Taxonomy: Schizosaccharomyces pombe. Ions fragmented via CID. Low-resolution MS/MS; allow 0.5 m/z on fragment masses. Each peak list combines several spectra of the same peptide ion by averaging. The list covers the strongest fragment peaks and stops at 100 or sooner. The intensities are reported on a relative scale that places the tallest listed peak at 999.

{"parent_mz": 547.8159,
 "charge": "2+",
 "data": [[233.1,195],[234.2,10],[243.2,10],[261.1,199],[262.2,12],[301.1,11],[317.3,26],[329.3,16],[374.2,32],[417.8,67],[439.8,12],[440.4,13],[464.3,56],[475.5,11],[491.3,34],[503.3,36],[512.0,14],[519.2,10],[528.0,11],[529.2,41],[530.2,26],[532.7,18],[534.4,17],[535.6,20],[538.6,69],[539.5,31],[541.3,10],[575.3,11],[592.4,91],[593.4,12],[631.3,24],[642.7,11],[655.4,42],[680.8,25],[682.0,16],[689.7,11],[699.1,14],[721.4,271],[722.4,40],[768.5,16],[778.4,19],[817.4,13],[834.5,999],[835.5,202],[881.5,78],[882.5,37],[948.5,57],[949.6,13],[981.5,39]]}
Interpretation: LFLEQFGLK - secure, 99%
Modifications: none; Chemical formula: C54H83N11O13; Calculated monoisotopic mass: 1093.6172 Da; Explained intensity: 72%; Protein match: ATP-dependent RNA helicase dbp9 (dbp9, O60080); Residues: 278-286; Species: Schizosaccharomyces pombe; Residues whose order the peaks leave open: G7-L8
Labelled peaks: [(233.1, "a(2)"), (261.1, "b(2)"), (317.3, "y(3)"), (374.2, "b(3)"), (417.8, "y(7)^2"), (464.3, "y(4)"), (491.3, "y(8)^2"), (503.3, "b(4)"), (592.4, "y(5)"), (593.4, "y(5) iso1"), (631.3, "b(5)"), (721.4, "y(6)"), (722.4, "y(6) iso1"), (834.5, "y(7)"), (948.5, "b(8)"), (949.6, "b(8) iso1"), (981.5, "y(8)")]